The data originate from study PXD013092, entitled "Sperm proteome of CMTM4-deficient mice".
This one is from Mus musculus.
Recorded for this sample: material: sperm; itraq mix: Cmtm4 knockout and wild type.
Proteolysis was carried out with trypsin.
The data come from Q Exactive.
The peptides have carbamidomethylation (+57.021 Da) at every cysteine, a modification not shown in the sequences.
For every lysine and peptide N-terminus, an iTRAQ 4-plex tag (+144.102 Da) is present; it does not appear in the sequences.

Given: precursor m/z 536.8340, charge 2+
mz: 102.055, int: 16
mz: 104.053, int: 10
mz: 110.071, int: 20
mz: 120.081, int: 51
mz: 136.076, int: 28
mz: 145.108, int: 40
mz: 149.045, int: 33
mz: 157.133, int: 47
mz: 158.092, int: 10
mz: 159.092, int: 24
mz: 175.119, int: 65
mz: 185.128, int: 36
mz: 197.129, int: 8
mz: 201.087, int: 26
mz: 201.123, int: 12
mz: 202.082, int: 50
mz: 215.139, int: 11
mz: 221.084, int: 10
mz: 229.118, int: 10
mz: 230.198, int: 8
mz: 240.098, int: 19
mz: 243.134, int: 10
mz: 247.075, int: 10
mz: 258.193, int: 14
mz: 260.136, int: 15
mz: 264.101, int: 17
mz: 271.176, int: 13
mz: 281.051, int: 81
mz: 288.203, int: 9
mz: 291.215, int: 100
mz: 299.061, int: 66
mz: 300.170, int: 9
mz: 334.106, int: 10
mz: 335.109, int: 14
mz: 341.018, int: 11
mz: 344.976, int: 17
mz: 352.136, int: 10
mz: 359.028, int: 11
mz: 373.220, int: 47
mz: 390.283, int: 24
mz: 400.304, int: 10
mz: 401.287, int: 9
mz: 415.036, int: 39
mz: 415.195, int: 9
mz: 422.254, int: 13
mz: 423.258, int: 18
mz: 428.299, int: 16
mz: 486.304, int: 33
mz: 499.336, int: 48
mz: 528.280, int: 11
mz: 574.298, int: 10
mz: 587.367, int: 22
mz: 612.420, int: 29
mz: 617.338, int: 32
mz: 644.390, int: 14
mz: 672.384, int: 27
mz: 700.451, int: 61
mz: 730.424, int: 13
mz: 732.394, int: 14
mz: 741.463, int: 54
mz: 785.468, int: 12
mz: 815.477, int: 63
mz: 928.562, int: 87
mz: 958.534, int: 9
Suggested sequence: LDLWILR (near certain)
Elemental formula: C49[13C]3H85N12[15N]O11 | Protein: Inactive serine protease 54 (Prss54, Q7M756) | Protein positions: 221-227 | Taxon: Mus musculus | Residues whose order the peaks leave open: none
Ions assigned:
mz,ion
145.108,whole tag
158.092,y1-NH3+
159.092,Imm-W
175.119,y1+
230.198,a1+
258.193,b1+
271.176,y2-NH3+
288.203,y2+
373.220,b2+
401.287,y3+
415.195,internal DLW
486.304,b3+
528.280,internal DLWI
587.367,y4+
644.390,a4+
672.384,b4+
700.451,y5+
785.468,b5+
815.477,y6+